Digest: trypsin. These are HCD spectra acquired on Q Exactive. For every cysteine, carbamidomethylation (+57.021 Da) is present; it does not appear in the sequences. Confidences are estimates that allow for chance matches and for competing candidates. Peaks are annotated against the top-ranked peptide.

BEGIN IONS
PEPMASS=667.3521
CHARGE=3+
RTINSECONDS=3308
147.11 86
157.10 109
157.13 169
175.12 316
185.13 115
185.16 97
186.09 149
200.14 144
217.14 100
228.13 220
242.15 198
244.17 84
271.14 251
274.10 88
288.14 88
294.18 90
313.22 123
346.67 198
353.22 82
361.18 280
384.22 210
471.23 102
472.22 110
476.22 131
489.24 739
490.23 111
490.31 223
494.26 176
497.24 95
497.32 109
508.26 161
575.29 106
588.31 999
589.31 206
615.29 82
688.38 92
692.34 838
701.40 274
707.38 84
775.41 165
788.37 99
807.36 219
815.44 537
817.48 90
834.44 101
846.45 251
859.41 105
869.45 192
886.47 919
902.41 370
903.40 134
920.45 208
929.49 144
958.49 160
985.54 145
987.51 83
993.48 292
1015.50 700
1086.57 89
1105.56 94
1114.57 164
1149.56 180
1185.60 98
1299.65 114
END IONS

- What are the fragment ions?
  - 157.10: b2
- 175.12: y1
- 186.09: internal-AN
- 200.14: internal-NL-CO
- 228.13: internal-NL
- 288.14: b3
- 361.18: y3
- 471.23: y4-H2O
- 472.22: y4-NH3
- 489.24: y4
- 508.26: b9^2+
- 588.31: y5
- 701.40: y6
- 788.37: b7
- 815.44: y7
- 869.45: y8-NH3
- 886.47: y8
- 902.41: b8
- 985.54: y9
- 987.51: a9
- 1015.50: b9
- 1114.57: b10
- 1185.60: b11
- 1299.65: b12

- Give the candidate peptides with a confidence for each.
  GVMLSHYNLVANLVQGER, 99%

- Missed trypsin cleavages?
  None present.